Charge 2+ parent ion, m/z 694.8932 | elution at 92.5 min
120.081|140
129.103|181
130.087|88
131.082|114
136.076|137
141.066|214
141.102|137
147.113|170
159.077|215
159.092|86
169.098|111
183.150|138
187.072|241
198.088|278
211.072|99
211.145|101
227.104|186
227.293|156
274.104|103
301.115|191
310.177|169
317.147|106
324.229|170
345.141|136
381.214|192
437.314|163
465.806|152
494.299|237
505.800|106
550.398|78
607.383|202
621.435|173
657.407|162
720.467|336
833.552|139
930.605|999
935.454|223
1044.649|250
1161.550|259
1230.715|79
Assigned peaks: 147.113 y1, 310.177 y2, 381.214 y3, 494.299 y4, 607.383 y5, 720.467 y6, 833.552 y7, 930.605 y8, 465.806 y8++, 1044.649 y9, 1230.715 y11, 159.077 b2, 345.141 b4, 129.103 y1-H2O, 130.087 y1-NH3, 141.066 b2-H2O, 198.088 b3-H2O, 131.082 a2, 317.147 a4, 183.150 int. PI-CO, 187.072 int. GE, 211.145 int. PI, 274.104 int. SGE, 301.115 int. GEN, 324.229 int. PIL, 437.314 int. PILL, 550.398 int. PILLL, 621.435 int. PILLLA, 136.076 immonium Y
Likeliest peptide: ASGENPILLLAYK, 0.99
Modified residues: none
Formula: C64H105N15O19
Calculated mass: 1387.7711 Da
Precursor mass error: +0.5 ppm
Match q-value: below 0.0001
Organism: Arabidopsis thaliana

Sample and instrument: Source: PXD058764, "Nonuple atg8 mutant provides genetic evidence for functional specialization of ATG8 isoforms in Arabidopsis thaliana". The sample was obtained from Arabidopsis thaliana. Conditions of this sample: strain: Col-0; material: seedlings, 7-day-old; extract: streptavidin pull-down of biotinylated proteins, on-bead trypsin digest. Proteolysis: trypsin. Spectra were recorded on Orbitrap Exploris 480 using HCD fragmentation.